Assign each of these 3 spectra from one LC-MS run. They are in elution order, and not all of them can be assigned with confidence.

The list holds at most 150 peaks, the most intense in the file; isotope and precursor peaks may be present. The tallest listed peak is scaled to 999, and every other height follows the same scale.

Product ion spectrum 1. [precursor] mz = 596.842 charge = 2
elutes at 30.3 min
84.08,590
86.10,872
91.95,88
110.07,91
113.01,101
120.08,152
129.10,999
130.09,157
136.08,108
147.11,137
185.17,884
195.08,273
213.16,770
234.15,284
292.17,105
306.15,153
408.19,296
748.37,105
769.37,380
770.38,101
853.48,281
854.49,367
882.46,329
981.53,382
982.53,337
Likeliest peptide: no peptide assigned

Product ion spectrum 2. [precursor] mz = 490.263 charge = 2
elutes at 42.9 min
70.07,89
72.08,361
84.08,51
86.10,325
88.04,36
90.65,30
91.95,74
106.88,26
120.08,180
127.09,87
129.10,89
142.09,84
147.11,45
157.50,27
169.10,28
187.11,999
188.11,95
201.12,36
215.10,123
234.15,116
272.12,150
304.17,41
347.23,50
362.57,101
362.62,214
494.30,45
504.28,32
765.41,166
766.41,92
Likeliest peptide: DVDGVFLSK
How sure: 90%
Elemental formula: C44H70N10O15
Fragment annotation: 72.08 is imm V; 84.08 is imm K-NH3; 86.10 is imm L/I; 88.04 is a1; 120.08 is imm F; 129.10 is y1-H2O; 147.11 is y1; 187.11 is a2; 188.11 is a2 iso1; 201.12 is int LS; 215.10 is b2; 234.15 is y2; 272.12 is int VDG; 304.17 is int GVF; 347.23 is y3; 494.30 is y4; 765.41 is y7; 766.41 is y7 iso1

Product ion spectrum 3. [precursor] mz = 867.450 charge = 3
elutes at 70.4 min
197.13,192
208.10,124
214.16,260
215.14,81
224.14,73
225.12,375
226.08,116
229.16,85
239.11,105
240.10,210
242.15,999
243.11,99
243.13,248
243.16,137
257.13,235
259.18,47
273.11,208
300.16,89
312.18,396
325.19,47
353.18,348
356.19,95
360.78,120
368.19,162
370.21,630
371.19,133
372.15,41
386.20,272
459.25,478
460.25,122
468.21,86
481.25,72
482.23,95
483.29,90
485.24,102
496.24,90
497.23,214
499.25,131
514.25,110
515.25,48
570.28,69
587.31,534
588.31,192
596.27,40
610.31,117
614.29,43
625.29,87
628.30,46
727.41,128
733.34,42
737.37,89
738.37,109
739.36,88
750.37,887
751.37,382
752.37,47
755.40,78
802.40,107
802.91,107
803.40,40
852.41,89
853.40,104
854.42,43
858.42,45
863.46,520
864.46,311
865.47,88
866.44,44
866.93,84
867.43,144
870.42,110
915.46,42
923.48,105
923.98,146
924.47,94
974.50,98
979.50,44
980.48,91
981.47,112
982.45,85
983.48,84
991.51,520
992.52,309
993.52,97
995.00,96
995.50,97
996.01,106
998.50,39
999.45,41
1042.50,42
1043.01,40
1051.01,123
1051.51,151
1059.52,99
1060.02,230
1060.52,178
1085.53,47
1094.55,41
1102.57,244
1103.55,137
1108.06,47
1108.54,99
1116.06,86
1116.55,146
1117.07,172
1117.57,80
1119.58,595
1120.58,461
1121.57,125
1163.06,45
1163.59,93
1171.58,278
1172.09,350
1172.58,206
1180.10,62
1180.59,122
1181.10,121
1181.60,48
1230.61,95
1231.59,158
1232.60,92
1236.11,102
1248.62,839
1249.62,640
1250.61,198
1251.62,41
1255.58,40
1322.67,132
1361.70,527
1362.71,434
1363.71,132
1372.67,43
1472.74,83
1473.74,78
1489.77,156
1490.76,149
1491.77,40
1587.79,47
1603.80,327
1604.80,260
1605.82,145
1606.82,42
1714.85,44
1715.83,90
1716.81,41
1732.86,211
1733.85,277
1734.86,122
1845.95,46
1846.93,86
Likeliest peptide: ELQQELELQEFQTPKNQQLEK
How sure: 70%
Fragment annotation: 215.14 is a2; 225.12 is b2-H2O; 243.13 is b2; 353.18 is b3-H2O; 371.19 is b3; 481.25 is b4-H2O; 482.23 is b4-NH3; 499.25 is b4; 628.30 is b5; 852.41 is b7-H2O; 853.40 is b7-NH3; 870.42 is b7; 1094.55 is b9-NH3; 1472.74 is y12-NH3; 1473.74 is y12-NH3 iso1; 1489.77 is y12; 1490.76 is y12 iso1; 1491.77 is y12 iso2

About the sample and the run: The sample under study is from Dictyostelium discoideum. The study identifies the PripA-TbcrA complex acting as a Rab GAP cascade during macropinosome maturation in Dictyostelium. Proteins bound to PripA-GFP were pulled down with anti-GFP beads, separated by SDS-PAGE, and each lane was cut into three slices for LC-MS/MS. Protein digestion was performed with trypsin. These are HCD spectra acquired on Q Exactive.